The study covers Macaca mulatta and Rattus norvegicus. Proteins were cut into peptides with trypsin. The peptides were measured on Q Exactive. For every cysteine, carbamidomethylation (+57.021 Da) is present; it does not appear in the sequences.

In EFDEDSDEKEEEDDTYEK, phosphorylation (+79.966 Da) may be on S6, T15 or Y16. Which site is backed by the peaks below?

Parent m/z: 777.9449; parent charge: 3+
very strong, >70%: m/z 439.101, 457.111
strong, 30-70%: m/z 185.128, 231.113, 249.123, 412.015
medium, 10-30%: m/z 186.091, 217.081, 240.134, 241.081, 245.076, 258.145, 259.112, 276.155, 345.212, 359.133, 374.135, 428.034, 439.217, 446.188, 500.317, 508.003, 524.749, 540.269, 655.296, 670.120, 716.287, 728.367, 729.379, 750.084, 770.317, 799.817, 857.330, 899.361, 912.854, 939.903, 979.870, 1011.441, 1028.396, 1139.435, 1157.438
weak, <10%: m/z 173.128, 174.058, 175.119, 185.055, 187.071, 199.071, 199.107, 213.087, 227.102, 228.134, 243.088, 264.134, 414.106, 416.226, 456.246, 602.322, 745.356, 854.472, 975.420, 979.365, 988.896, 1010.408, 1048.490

S6 accounts for y7 at 899.361, y8 at 1028.396 and y9 at 1157.438, which T15 cannot do. Localization to S6 is in line with y7 at 899.361, y8 at 1028.396 and y9 at 1157.438; localization to Y16 is not. Localized to S6: EFDEDS(ph)DEKEEEDDTYEK.

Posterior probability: 99%
Assignments:
mz,ion
249.123,a2
258.145,y2-H2O
259.112,b2-H2O
276.155,y2
374.135,b3-H2O
439.217,y3
540.269,y4
655.296,y5
770.317,y6
799.817,y13-H3PO4++
857.330,y14-H3PO4++
899.361,y7
979.365,y16-H3PO4++
1010.408,y8-H2O
1028.396,y8
1139.435,y9-H2O
1157.438,y9